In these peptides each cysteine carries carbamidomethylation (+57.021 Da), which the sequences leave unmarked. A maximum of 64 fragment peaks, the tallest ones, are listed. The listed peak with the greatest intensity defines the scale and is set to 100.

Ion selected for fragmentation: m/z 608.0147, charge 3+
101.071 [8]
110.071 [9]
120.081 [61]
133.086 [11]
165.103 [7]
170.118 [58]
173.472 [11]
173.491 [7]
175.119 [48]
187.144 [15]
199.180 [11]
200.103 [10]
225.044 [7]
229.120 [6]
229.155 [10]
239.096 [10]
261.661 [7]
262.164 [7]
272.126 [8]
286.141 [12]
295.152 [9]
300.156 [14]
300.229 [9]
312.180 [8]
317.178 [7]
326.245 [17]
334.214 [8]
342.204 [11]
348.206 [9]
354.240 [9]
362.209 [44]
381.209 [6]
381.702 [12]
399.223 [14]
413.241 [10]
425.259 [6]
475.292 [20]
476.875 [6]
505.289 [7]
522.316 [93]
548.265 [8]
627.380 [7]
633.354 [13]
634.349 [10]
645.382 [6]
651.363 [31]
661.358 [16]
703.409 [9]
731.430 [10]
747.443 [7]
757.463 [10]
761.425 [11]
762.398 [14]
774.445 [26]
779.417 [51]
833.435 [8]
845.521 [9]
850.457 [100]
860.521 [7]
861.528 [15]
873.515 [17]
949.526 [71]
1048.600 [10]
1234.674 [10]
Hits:
  FK[+86.0368]ILDAVVAQEPLHR | strong
Mods: hydroxyisobutyrylation on K2
Calculated mass: 1821.0149 Da
Mass error: +4.1 ppm
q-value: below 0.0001
Measured neutral mass: 1821.022 Da
Order not fixed by the main ion series: F1-K2
Fragment matches:
| m/z | ion |
|---|---|
| 101.07 | Q immonium |
| 110.07 | H immonium |
| 120.08 | F immonium |
| 175.12 | y1 |
| 200.10 | int. AQ |
| 229.12 | int. LD |
| 261.66 | y4(2+) |
| 286.14 | int. DAV |
| 295.15 | y2-NH3 |
| 300.16 | int. LDA |
| 312.18 | y2 |
| 317.18 | y5-H2O(2+) |
| 334.21 | a2 |
| 342.20 | int. ILD |
| 348.21 | int. PLH |
| 362.21 | b2 |
| 381.21 | y6-H2O(2+) |
| 381.70 | y6-NH3(2+) |
| 399.22 | int. LDAV |
| 413.24 | int. ILDA |
| 425.26 | y3 |
| 475.29 | b3 |
| 505.29 | y4-NH3 |
| 522.32 | y4 |
| 633.35 | y5-H2O |
| 651.36 | y5 |
| 703.41 | b5 |
| 762.40 | y6-NH3 |
| 774.45 | b6 |
| 779.42 | y6 |
| 833.44 | y7-NH3 |
| 845.52 | a7 |
| 850.46 | y7 |
| 873.52 | b7 |
| 949.53 | y8 |
| 1048.60 | y9 |
| 1234.67 | y11 |

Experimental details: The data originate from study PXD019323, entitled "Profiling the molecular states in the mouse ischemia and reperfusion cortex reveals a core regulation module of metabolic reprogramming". The sample was prepared from Mus musculus. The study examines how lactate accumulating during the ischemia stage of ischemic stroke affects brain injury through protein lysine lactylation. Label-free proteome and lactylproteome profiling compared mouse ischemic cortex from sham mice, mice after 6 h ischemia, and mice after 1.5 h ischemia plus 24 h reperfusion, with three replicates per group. The proteins were cleaved with trypsin. Fragmentation was carried out by HCD, with Q Exactive Plus as the instrument.